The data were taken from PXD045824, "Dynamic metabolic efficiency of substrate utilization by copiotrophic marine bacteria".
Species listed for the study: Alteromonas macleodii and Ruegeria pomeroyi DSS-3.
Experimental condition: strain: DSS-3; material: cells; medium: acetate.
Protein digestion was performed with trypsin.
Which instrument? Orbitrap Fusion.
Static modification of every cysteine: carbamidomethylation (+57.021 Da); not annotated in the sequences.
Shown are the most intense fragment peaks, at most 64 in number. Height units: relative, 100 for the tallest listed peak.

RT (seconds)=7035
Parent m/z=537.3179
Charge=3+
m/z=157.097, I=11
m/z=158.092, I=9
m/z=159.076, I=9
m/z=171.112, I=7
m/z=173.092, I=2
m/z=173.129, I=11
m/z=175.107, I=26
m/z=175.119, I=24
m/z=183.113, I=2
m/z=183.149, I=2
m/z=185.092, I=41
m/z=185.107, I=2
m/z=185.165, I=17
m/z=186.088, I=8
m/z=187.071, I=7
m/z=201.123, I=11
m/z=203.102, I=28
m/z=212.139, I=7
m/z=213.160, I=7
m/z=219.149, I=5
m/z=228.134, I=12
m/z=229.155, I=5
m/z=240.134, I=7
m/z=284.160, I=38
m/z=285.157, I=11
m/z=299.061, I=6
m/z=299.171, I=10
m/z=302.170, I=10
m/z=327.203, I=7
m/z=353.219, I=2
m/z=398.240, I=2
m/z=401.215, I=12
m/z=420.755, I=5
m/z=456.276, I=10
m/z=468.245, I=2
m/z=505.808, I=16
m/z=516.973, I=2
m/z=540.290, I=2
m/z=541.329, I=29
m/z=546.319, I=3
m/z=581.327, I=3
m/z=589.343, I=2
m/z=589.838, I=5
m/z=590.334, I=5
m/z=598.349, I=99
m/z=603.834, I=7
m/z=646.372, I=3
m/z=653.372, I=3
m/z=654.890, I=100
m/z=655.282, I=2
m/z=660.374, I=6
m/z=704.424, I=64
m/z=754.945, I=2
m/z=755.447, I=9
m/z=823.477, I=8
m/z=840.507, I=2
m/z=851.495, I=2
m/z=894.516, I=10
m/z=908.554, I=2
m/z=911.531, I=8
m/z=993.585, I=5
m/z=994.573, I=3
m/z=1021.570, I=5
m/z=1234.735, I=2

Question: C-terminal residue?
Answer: R (arginine).

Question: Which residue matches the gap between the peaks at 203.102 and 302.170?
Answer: The spacing comes out at 99.068. That corresponds to valine (V), residue mass 99.068.

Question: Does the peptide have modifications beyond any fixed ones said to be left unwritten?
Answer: Modifications to report: none.

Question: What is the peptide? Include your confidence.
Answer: TTVINAVAGLLRPER
How sure: 99%
Also possible: none found

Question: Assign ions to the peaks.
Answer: [(158.092, "y(1)-17"), (171.112, "int. AV"), (173.129, "int. TV-28"), (175.107, "a(2)"), (175.119, "y(1)"), (183.113, "int. TV-18"), (185.092, "b(2)-18"), (185.165, "int. VI-28"), (186.088, "int. NA"), (201.123, "int. TV"), (203.102, "b(2)"), (213.160, "int. VI"), (228.134, "int. IN"), (284.160, "b(3)-18"), (285.157, "int. NAV"), (299.171, "int. INA"), (302.170, "b(3)"), (327.203, "int. VIN"), (398.240, "int. VINA"), (401.215, "y(3)"), (420.755, "y(7)^2"), (456.276, "y(8)^2"), (505.808, "y(9)^2"), (540.290, "y(4)-17"), (541.329, "y(10)^2"), (589.343, "y(11)-18^2"), (589.838, "y(11)-17^2"), (590.334, "y(11)-17^2 isotope"), (598.349, "y(11)^2"), (646.372, "y(12)-17^2"), (653.372, "y(5)-17"), (654.890, "y(12)^2"), (704.424, "y(13)^2"), (754.945, "y(14)^2"), (823.477, "y(7)-17"), (840.507, "y(7)"), (894.516, "y(8)-17"), (911.531, "y(8)"), (993.585, "y(9)-17")]